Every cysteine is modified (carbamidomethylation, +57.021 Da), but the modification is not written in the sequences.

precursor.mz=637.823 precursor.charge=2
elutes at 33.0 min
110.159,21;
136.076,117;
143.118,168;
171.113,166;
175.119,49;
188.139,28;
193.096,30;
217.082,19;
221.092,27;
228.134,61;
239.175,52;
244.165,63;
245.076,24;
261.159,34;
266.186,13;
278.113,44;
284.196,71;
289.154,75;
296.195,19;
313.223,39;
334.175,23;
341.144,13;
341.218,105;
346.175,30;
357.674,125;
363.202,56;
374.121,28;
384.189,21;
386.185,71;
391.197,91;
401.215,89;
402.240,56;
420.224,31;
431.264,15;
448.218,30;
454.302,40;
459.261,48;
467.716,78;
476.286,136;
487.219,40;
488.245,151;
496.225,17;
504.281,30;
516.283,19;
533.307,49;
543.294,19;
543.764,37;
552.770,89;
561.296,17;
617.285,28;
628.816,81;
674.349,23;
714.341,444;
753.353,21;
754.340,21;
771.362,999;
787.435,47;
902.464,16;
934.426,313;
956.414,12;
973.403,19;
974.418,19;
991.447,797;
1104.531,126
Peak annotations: 136.076 is imm(Y), 143.118 is a2, 171.113 is b2, 175.119 is y1, 193.096 is int GY-CO, 217.082 is int ES, 221.092 is int GY, 266.186 is b3-H2O, 278.113 is int GYG, 284.196 is b3, 313.223 is a4, 334.175 is int LGY, 341.218 is b4, 357.674 is y6²⁺, 384.189 is y3-NH3, 386.185 is y7²⁺, 391.197 is int LGYG, 401.215 is y3, 467.716 is y8²⁺, 476.286 is a5, 487.219 is y9-H2O²⁺, 488.245 is y4, 496.225 is y9²⁺, 504.281 is b5, 543.294 is b6-H2O, 543.764 is y10-H2O²⁺, 552.770 is y10²⁺, 617.285 is y5, 628.816 is parent-H2O²⁺, 714.341 is y6, 753.353 is y7-H2O, 754.340 is y7-NH3, 771.362 is y7, 934.426 is y8, 974.418 is y9-NH3, 991.447 is y9, 1104.531 is y10
Putative peptide: GLLGYGPESPER
Probability correct: 0.99
Calculated mass: 1273.6303 Da | Bonds covered: 9 of 11 | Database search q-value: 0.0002 | Precursor neutral mass: 1273.631 Da

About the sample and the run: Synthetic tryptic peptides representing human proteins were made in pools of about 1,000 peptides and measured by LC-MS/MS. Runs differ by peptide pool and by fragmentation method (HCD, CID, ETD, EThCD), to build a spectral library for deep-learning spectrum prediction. Measured on Orbitrap Fusion ETD (HCD). These are synthetic peptides, not a digest.